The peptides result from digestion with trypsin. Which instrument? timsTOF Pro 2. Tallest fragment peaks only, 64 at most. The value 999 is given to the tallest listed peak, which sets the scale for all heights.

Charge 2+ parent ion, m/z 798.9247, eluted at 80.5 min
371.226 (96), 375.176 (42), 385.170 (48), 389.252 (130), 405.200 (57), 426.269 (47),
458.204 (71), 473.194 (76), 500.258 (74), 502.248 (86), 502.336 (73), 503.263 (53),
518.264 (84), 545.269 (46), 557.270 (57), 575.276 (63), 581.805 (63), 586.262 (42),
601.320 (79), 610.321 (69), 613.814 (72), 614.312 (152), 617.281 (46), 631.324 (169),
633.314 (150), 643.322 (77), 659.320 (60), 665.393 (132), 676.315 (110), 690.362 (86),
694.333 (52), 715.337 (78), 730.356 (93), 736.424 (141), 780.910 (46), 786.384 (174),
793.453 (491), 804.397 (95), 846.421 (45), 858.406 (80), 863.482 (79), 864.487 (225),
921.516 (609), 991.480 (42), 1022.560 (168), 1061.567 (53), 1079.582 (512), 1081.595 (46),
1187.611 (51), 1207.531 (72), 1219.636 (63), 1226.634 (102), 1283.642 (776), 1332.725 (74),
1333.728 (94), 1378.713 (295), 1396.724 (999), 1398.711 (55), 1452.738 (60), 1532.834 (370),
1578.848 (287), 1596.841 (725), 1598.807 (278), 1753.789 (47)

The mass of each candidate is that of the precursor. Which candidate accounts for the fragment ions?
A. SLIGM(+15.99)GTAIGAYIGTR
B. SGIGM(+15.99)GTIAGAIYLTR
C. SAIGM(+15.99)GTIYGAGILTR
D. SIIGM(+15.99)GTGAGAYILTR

D fits best. Counting the matched b and y ions gives 10 for A, 6 for B, 2 for C and 17 for D.

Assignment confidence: 0.99
Peak labels: [(389.25, "y3"), (502.34, "y4"), (665.39, "y5"), (736.42, "y6"), (793.45, "y7"), (864.49, "y8"), (921.52, "y9"), (1022.56, "y10"), (1079.58, "y11"), (1226.63, "y12"), (613.81, "y12^2+"), (1283.64, "y13"), (1396.72, "y14"), (371.23, "b4"), (518.26, "b5"), (575.28, "b6"), (804.40, "b9"), (503.26, "y10-17^2+"), (1061.57, "y11-18"), (1219.64, "y13-64"), (633.31, "y13-18^2+"), (1332.73, "y14-64"), (1378.71, "y14-18"), (690.36, "y14-17^2+"), (500.26, "b5-18"), (557.27, "b6-18"), (715.34, "b8-18"), (786.38, "b9-18"), (1596.84, "precursor"), (1333.73, "y14-64 13C")]